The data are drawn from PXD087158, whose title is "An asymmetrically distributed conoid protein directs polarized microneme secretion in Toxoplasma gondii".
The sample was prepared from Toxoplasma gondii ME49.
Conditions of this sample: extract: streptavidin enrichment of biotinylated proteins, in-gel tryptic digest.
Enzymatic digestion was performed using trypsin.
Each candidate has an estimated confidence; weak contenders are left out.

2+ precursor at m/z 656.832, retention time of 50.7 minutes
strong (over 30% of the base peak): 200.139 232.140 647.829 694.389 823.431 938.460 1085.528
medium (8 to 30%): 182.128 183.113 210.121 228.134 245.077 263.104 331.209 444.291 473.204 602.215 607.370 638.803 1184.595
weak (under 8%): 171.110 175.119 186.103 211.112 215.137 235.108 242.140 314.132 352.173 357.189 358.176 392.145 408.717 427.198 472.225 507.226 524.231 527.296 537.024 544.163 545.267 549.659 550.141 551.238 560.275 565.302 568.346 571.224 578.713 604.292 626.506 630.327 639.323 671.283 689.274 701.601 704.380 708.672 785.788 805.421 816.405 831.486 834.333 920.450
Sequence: QVFDESYLVGR
Certainty: 99%
Modified residues: none | Chemical formula: C59H89N15O19 | Share of listed intensity explained: 70% | Backbone bonds with an ion: 9 of 10 | Protein match: pyruvate carboxylase (TGME49_284190, S8F846) | Protein positions: 251-261 | Protein's organism: Toxoplasma gondii | Residues the ladder does not order: S6-Y7
Annotation: y9 = 1085.528, p-H2O(2+) = 647.829, a2 = 200.139, y8 = 938.460, y6 = 694.389, y7 = 823.431, y2 = 232.140, b2 = 228.134, y4 = 444.291, b2-H2O = 210.121, y3 = 331.209, internal FD = 263.104, b4-NH3 = 473.204, internal DE = 245.077, y10 = 1184.595, b3-NH3 = 358.176, y1 = 175.119, y7-H2O = 805.421, b3-H2O = 357.189, y8-H2O = 920.450, internal FDE = 392.145, b6-NH3 = 689.274, internal FD-CO = 235.108